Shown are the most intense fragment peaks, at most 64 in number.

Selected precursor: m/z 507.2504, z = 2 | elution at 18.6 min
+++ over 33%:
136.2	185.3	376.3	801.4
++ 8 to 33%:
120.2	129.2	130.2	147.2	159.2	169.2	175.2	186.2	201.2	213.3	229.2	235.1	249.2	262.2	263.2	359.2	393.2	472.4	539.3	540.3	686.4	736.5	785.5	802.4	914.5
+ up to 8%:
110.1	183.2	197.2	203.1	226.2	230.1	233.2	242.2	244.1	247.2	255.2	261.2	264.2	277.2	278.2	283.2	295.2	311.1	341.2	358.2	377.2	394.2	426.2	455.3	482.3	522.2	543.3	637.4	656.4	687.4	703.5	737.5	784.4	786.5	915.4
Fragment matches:
F immonium 120.2
y1-H2O 129.2
Y immonium 136.2
y1 147.2
a2 185.3
b2 213.3
y2-H2O 244.1
y2 262.2
y3-H2O 358.2
y3-NH3 359.2
y3 376.3
y3 iso1 377.2
y4-NH3 522.2
y4 539.3
y5 686.4
y5 iso1 687.4
y6-NH3 784.4
y6 801.4
y6 iso1 802.4
y7 914.5
y7 iso1 915.4
Candidates:
1. VIDFYNDK - 99%
Modifications: none
Chemical formula: C47H68N10O15
Calculated monoisotopic mass: 1012.4866 Da
Precursor mass error: -0.3 ppm
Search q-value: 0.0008
Observed mass: 1012.486 Da
Peptide ends: one end was not made by the enzyme
Residues whose order the peaks leave open: none

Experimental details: The sample was taken from Apis mellifera. Sample conditions: material: hemocytes; extract: cell-surface tryptic shaving peptides. The digesting enzyme was trypsin. How were the spectra acquired? On Orbitrap Exploris 240, using HCD. Fragment m/z values are accurate only to about 0.5.